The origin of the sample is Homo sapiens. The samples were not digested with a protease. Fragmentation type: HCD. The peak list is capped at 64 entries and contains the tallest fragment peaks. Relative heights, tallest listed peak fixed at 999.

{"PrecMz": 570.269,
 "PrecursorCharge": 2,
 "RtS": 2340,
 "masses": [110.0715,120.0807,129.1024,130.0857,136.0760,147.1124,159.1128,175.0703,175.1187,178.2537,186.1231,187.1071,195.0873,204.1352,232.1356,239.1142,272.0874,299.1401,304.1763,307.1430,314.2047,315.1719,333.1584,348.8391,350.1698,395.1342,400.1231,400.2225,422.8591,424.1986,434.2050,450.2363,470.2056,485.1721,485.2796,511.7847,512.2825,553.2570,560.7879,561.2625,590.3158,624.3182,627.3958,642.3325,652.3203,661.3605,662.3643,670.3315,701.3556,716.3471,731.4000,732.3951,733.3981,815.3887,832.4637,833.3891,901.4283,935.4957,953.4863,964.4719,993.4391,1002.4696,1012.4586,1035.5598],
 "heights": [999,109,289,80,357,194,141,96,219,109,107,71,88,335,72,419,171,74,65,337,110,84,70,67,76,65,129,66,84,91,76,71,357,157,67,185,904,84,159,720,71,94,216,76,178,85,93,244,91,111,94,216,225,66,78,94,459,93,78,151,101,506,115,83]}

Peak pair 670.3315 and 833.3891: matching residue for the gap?
Gap 163.0576: tyrosine (Y), residue mass 163.0633.

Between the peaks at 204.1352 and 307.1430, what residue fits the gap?
Spacing 103.0078 -> cysteine (C), residue mass 103.0092.

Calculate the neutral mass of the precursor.
The neutral mass is 1138.523 Da, from (m/z − 1.00728) × 2.

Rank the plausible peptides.
HTGQFVYCGK
Assignment confidence: 0.99

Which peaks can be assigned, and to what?
110.07 H immonium | 120.08 F immonium | 129.10 y1-H2O | 130.09 y1-NH3 | 136.08 Y immonium | 147.11 y1 | 186.12 y2-H2O | 187.11 y2-NH3 | 204.14 y2 | 239.11 b2 | 307.14 y3 | 333.16 internal GQF | 424.20 b4 | 434.21 internal TGQF | 470.21 y4 | 553.26 b5-H2O | 561.26 precursor-H2O²⁺ | 642.33 a6 | 652.32 b6-H2O | 670.33 b6 | 716.35 y6 | 815.39 b7-H2O | 833.39 b7 | 901.43 y8 | 993.44 b9 | 1002.47 y9